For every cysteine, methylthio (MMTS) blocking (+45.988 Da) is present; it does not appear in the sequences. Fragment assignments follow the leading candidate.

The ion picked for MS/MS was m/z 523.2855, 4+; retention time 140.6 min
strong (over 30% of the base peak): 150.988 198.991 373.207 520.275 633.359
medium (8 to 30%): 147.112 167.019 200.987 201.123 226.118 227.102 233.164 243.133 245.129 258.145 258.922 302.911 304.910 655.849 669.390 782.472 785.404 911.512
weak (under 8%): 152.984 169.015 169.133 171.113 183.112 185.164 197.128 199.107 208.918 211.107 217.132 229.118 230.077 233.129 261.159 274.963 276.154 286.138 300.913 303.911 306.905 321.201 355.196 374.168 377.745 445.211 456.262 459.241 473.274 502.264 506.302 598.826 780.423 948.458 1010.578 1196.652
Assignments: y(1) at 147.112; internal-PV-CO at 169.133; internal-VA at 171.113; internal-PV at 197.128; internal-TP at 199.107; internal-EV-CO at 201.123; internal-EV-H2O at 211.107; internal-FP-CO at 217.132; internal-PE at 227.102; internal-EV at 229.118; internal-DN at 230.077; internal-FI-CO at 233.164; internal-IE at 243.133; internal-FP at 245.129; y(2)-H2O at 258.145; internal-FI at 261.159; y(2) at 276.154; internal-VAD at 286.138; b(3)-NH3 at 355.196; y(3) at 373.207; internal-FPE at 374.168; b(8)^2 at 456.262; b(4) at 473.274; y(4)-H2O at 502.264; y(4) at 520.275; b(11)^2 at 598.826; y(5) at 633.359; b(12)^2 at 655.849; b(6) at 669.390; y(6) at 780.423; b(7) at 782.472; b(8) at 911.512; b(9) at 1010.578; b(11) at 1196.652
Match: KKDTPVIEVADNFIFPEK
Match probability: 99%
Other contenders: none
Modifications: none
Theoretical neutral mass: 2089.1096 Da
Matched intensity: 65%
Bonds covered: 12 of 17
Protein: Catabolic L-serine/threonine dehydratase (CHA1, P25379)
Precursor neutral mass: 2089.113 Da
Order not fixed by the main ion series: K1-T4, P5-V6, A10-D11

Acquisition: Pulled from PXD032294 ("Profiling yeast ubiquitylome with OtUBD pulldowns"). Sample origin: Saccharomyces cerevisiae. Proteins were cut into peptides with trypsin. Spectrometer: Q Exactive.